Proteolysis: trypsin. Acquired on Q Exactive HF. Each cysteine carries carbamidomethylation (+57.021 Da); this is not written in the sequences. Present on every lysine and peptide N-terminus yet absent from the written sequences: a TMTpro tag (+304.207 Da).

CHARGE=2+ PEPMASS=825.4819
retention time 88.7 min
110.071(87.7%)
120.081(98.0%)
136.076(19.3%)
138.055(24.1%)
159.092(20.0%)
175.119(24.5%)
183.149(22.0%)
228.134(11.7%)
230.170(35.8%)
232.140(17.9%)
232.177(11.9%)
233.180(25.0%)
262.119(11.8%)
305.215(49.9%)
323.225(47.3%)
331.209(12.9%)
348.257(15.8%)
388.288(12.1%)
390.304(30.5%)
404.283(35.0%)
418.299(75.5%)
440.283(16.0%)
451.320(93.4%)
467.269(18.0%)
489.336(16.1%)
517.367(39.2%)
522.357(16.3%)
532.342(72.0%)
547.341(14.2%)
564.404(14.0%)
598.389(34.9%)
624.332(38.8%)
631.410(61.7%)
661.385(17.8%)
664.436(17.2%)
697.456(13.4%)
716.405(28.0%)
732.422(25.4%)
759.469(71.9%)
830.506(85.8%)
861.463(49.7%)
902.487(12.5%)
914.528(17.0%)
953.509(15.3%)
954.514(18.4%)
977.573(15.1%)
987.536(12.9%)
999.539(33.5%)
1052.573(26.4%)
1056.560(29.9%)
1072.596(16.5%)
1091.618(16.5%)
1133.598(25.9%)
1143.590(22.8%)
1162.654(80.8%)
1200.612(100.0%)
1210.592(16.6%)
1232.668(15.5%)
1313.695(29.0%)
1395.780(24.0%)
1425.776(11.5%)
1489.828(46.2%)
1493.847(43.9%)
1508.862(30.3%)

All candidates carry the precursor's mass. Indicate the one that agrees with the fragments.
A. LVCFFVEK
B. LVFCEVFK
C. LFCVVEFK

B, LVFCEVFK.

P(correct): 99%
Peak annotations: 451.320 = y1; 598.389 = y2; 697.456 = y3; 1133.598 = y6; 1232.668 = y7; 418.299 = b1; 517.367 = b2; 664.436 = b3; 953.509 = b5; 1052.573 = b6; 390.304 = a1; 120.081 = immonium F; 305.215 = tag ion; 954.514 = b5 M+1